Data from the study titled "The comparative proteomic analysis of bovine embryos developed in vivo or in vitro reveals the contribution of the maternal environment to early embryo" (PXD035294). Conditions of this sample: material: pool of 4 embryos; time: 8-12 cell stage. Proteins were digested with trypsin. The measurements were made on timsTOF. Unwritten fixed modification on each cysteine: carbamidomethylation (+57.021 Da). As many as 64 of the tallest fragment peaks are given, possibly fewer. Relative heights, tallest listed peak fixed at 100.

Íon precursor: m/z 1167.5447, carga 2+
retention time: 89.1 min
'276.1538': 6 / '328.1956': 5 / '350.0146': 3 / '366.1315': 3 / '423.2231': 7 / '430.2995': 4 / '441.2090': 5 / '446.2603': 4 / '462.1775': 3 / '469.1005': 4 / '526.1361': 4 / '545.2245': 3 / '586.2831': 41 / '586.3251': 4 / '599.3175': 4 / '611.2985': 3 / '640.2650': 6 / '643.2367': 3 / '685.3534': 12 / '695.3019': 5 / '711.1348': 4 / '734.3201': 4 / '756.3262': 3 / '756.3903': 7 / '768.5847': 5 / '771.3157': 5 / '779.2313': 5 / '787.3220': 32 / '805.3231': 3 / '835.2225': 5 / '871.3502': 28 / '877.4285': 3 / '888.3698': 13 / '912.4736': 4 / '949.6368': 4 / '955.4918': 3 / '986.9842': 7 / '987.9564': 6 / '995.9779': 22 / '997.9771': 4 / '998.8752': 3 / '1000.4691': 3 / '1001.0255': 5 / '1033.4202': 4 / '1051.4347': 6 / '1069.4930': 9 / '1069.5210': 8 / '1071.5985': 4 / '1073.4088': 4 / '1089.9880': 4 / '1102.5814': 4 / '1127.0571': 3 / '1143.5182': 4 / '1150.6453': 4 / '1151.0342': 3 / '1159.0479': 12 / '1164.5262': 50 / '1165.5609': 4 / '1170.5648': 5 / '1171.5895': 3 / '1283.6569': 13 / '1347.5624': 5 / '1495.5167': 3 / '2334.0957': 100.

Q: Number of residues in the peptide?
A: Length: 20 residues.

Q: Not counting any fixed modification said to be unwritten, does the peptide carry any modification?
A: None.

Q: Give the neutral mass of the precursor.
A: Evaluating 2 × (m/z − 1.00728) gives 2333.075 Da.

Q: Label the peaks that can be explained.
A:
276.15: y2 +EK
423.22: y3 +F
586.28: y4 +Y
685.35: y5 +V
756.39: y6 +A
955.49: y8 +QA
1069.52: y9 +N
1170.56: y10 +T
1283.66: y11 +I
995.98: y17²⁺
787.32: b7
888.37: b8 +T
1051.43: b9 +Y
1164.53: b10 +I
986.98: y17-H2O²⁺
871.35: b8-NH3
1033.42: b9-H2O
1159.05: p-NH3²⁺
2334.10: p

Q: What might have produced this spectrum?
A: {"DLDPTNMTYITNQAAVYFEK": "99%"}